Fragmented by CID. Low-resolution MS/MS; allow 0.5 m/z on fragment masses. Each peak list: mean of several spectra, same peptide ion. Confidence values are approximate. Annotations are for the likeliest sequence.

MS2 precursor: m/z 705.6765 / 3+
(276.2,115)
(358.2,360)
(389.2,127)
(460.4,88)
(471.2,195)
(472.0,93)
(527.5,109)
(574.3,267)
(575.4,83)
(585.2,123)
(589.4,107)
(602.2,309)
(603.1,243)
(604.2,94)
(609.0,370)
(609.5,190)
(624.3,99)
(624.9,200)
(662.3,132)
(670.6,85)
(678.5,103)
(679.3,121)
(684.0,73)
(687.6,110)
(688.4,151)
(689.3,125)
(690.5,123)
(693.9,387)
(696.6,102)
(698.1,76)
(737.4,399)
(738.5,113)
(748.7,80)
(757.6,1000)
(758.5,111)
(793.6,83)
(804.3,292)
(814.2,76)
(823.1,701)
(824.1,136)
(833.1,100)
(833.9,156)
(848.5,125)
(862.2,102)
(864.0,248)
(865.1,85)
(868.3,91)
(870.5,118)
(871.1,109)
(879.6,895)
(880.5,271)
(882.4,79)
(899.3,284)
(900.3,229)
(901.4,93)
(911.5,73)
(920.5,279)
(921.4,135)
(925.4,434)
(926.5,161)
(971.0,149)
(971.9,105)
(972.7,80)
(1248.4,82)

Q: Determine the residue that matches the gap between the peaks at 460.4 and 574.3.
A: A residue mass of 114.0, that of asparagine (N), matches the observed gap of 113.9.

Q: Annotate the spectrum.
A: 276.2: y(2) +TR, 389.2: y(3) +I, 460.4: y(4) +A, 574.3: y(5) +N, 737.4: y(6) +Y, 868.3: y(7) +M, 925.4: y(8) +G, 527.5: y(9)++ +Q, 609.0: y(10)++ +Y, 757.6: y(13)++ +PTV, 823.1: y(14)++ +M, 879.6: y(15)++ +I, 358.2: b(3) +NGW, 471.2: b(4) +I, 602.2: b(5) +M, 899.3: b(8) +PTV, 624.3: b(11)++ +YQG, 864.0: b(15)++, 920.5: b(16)++ +I, 971.0: b(17)++ +T, 585.2: b(5)-NH3, 882.4: b(8)-NH3, 911.5: b(16)-H2O++, 575.4: y(5) 13C, 738.5: y(6) 13C, 926.5: y(8) 13C

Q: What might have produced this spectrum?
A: NGWIMPTVYQGMYNAITR [near certain]

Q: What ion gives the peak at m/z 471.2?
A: The annotation at m/z 471.2 is b(4), which stands for the first 4 residues (NGWI), charge 1+.